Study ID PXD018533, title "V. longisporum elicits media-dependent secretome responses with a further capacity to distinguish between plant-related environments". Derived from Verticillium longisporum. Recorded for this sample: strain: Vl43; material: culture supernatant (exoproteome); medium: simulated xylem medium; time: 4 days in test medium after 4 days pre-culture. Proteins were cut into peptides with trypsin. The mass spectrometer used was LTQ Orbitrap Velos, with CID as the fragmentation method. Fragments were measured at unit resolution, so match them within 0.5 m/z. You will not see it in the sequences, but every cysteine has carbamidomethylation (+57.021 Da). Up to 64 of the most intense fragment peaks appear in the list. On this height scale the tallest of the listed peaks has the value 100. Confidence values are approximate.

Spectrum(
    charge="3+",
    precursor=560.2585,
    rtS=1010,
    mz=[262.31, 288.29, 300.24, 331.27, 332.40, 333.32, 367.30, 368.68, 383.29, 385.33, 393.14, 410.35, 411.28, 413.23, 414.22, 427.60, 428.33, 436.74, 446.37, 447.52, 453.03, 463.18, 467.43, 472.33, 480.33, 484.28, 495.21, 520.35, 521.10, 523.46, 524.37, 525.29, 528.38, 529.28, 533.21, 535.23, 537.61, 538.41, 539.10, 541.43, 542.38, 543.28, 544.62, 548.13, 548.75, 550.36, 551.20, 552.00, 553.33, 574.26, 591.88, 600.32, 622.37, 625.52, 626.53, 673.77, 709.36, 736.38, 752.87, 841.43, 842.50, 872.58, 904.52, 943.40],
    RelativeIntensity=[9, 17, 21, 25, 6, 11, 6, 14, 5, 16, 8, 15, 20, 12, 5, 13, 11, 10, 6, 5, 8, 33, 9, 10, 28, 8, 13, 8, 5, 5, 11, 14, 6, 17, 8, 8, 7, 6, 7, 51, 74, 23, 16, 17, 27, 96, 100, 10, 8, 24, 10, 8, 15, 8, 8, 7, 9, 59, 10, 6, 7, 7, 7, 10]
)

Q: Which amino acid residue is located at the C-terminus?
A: Arginine, symbol R.

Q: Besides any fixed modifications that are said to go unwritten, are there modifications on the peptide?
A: Yes, namely oxidation on M13.

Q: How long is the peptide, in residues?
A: It contains 16 residues.

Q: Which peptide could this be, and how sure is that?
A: APQNYPNSANAAM[Oxidation]ASR (confident, 99%)

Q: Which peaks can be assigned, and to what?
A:
262.31 → y2
333.32 → y3
480.33 → y4
551.20 → y5
622.37 → y6
736.38 → y7
368.68 → y7(2+)
553.33 → y11(2+)
411.28 → b4
574.26 → b5
872.58 → b8
436.74 → b8(2+)
943.40 → b9
472.33 → b9(2+)
529.28 → b10(2+)
600.32 → b12(2+)
673.77 → b13(2+)
709.36 → b14(2+)
752.87 → b15(2+)
520.35 → b10-H2O(2+)
383.29 → a4
463.18 → b9-H2O(2+) or y4-NH3
552.00 → y5 M+1

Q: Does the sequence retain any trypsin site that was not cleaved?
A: No site was missed.

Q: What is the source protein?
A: Tyrosinase like protein (HYQ45_015146, A0A8I2Z9I3), residues 221 to 236.